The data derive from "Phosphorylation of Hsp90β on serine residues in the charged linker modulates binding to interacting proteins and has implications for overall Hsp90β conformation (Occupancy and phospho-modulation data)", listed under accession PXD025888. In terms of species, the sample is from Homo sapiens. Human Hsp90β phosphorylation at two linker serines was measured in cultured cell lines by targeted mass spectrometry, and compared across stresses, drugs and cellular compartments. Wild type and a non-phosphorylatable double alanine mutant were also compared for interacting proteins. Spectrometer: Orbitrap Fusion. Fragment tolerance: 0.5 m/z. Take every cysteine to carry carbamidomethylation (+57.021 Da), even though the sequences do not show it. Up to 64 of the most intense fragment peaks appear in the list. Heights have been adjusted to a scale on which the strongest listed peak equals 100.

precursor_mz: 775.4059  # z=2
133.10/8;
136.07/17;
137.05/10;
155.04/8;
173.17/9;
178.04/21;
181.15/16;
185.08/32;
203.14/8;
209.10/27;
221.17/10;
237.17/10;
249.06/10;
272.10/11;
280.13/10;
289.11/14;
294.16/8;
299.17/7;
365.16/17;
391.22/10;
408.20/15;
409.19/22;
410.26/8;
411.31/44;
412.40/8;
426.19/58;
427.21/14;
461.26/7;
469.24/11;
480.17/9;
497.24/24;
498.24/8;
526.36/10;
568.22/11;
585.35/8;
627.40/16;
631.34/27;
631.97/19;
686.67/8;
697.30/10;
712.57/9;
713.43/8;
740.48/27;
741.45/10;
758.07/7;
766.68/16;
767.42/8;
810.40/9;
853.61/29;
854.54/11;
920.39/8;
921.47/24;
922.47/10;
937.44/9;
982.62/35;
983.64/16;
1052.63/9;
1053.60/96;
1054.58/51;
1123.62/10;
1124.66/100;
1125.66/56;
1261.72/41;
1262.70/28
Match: CQHAAEIITDLLR(+10) - high
Formula: C59[13C]6H110N16[15N]4O21S
Monoisotopic mass: 1548.7958 Da
Mass error: +0.9 ppm
Matched intensity: 73%
Backbone bonds with an ion: 10 of 12
Source protein: Far upstream element-binding protein 1 (FUBP1, Q96AE4)
Residues: 332-344
Taxon: Homo sapiens
Order not shown by the fragments: C1-Q2
Peak labels: 133.10 a_1, 185.08 y_1, 272.10 b_2-NH3, 280.13 y_2-H2O, 289.11 b_2, 408.20 b_3-H2O, 409.19 b_3-NH3, 410.26 b_3-NH3 isotope, 411.31 y_3, 412.40 y_3 isotope, 426.19 b_3, 427.21 b_3 isotope, 469.24 a_4, 480.17 b_4-NH3, 497.24 b_4, 498.24 b_4 isotope, 526.36 y_4, 568.22 b_5, 627.40 y_5, 631.34 y_11(2+), 697.30 b_6, 740.48 y_6, 741.45 y_6 isotope, 766.68 prec-H2O(2+), 810.40 b_7, 853.61 y_7, 854.54 y_7 isotope, 982.62 y_8, 983.64 y_8 isotope, 1053.60 y_9, 1054.58 y_9 isotope, 1124.66 y_10, 1125.66 y_10 isotope, 1261.72 y_11, 1262.70 y_11 isotope